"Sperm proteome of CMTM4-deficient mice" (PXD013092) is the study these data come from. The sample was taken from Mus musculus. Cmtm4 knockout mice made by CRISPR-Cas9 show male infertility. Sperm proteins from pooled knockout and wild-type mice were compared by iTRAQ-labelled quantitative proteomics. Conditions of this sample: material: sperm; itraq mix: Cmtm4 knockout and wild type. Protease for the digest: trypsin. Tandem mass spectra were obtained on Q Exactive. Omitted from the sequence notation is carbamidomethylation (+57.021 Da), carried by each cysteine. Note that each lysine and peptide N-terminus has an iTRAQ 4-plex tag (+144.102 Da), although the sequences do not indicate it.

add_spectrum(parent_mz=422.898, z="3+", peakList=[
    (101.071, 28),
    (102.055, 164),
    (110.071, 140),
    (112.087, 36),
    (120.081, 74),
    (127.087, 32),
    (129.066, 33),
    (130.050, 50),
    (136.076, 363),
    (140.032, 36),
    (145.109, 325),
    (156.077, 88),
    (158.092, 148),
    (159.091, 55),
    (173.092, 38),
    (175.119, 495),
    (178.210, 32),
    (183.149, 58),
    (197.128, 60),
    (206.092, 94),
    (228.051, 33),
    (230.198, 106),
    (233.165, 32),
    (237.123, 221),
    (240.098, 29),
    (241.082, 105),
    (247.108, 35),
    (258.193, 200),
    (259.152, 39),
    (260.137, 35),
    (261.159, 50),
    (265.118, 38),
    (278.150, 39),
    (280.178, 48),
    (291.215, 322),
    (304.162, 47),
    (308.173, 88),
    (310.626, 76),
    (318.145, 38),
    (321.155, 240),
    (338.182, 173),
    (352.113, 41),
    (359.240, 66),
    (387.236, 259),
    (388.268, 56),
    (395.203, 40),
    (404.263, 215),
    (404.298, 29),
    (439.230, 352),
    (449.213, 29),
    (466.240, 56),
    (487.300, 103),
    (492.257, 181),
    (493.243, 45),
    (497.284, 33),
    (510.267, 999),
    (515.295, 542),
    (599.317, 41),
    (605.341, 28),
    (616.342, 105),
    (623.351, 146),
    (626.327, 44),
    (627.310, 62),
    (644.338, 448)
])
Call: LEQEIATYR - 0.99
Modifications: only the fixed ones
Matched intensity: 73%
Bond coverage: 8 of 8
Annotation: [(175.119, "y1"), (338.182, "y2"), (439.230, "y3"), (510.267, "y4"), (623.351, "y5"), (258.193, "b1"), (387.236, "b2"), (515.295, "b3"), (644.338, "b4"), (158.092, "y1-NH3"), (321.155, "y2-NH3"), (492.257, "y4-H2O"), (493.243, "y4-NH3"), (605.341, "y5-H2O"), (497.284, "b3-H2O"), (626.327, "b4-H2O"), (627.310, "b4-NH3"), (230.198, "a1"), (359.240, "a2"), (487.300, "a3"), (616.342, "a4"), (173.092, "AT internal"), (237.123, "TY-CO internal"), (247.108, "TY-H2O internal"), (265.118, "TY internal"), (101.071, "imm. Q"), (102.055, "imm. E"), (112.087, "imm. R-NH3"), (136.076, "imm. Y"), (145.109, "cleaved tag")]